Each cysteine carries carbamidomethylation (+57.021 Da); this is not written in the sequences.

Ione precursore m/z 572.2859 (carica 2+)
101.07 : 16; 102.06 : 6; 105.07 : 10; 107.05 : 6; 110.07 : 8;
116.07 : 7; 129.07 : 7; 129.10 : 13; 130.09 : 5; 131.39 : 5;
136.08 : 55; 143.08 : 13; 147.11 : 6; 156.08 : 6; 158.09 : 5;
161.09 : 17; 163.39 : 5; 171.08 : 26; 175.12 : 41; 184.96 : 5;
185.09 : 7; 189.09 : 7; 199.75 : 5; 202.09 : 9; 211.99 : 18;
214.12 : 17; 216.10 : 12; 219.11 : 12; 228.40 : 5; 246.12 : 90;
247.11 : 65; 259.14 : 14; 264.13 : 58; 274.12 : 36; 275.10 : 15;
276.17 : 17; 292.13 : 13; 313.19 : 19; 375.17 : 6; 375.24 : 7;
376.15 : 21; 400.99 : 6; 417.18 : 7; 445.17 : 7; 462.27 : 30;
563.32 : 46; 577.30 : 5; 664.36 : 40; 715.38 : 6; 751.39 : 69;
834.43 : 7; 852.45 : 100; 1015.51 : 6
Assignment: QYTSTTSVTR (99%)
Mods: none; Error: +0.4 ppm; Explained intensity: 63%; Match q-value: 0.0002; From protein: Outer membrane receptor, TonB dependent (fhuE, Q0K0L0); Species: Cupriavidus necator; Observed mass: 1142.557 Da; Order not shown by the fragments: none
Interpreted peaks:
y1	175.12
y2	276.17
y3	375.24
y4	462.27
y5	563.32
y6	664.36
y7	751.39
y8	852.45
y9	1015.51
b2	292.13
y1-NH3	158.09
y2-NH3	259.14
y8-H2O	834.43
b2-H2O	274.12
b2-NH3	275.10
b3-H2O	375.17
b3-NH3	376.15
a1	101.07
a2	264.13
TS-CO internal	161.09
TS-H2O internal	171.08
TS internal	189.09
imm(Y)	136.08

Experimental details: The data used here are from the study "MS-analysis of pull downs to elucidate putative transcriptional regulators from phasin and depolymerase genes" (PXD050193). Sample species: Cupriavidus necator H16. Experimental condition: strain: Re2058/pCB113 (derived from H16); material: promoter pull-down eluate from crude protein extract; medium: mineral salts medium with canola oil and urea; treatment: promoter DNA pull-down. The digesting enzyme was trypsin. Mass spectrometer: Q Exactive HF. Note that fragments of known charge are reported as if singly charged.